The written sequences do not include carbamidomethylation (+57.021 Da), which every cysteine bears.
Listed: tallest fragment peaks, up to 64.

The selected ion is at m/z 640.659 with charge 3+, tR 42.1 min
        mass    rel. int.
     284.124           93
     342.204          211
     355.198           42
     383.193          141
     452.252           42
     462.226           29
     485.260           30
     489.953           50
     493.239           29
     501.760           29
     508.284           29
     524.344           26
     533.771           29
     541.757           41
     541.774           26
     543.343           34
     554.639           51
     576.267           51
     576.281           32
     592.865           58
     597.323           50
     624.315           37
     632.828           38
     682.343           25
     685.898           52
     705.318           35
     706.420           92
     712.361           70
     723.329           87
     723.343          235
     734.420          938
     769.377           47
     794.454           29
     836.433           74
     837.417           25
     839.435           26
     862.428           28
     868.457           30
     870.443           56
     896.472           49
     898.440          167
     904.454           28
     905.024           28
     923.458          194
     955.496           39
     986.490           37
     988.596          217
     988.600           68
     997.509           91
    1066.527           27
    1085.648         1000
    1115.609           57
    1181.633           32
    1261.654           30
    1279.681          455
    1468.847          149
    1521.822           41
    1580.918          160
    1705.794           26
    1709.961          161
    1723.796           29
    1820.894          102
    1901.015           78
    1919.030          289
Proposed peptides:
1. VPTRQ[Deamidated]EWVSIFNNSNK (prob. 95%)
Modifications: deamidation on Q5
Matched intensity: 17%
Precursor neutral mass: 1918.955 Da
Marked peaks: 462.23: y4+, 533.77: b9-H2O++, 576.27: y5+, 712.36: b6+, 723.34: y6+, 836.43: y7+, 862.43: y14++, 870.44: a7+, 898.44: b7+, 923.46: y8+, 997.51: b8+, 1066.53: b9-H2O+, 1820.89: y15+

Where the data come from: The sample originates from Chryseobacterium nematophagum. The study asks how Rhs toxin complexes (RtnA, RtnB, RtnC) of Chryseobacterium nematophagum are secreted and whether secretion depends on the type IX secretion system. Culture supernatant proteins (secretomes) from wild type and a T9SS mutant were compared by label-free proteomics, three replicates each. Sample conditions: material: culture supernatant (secreted proteins); genotype: wild type; time: overnight culture; extract: TCA precipitation. Protein cleavage by trypsin. Instrument: timsTOF HT.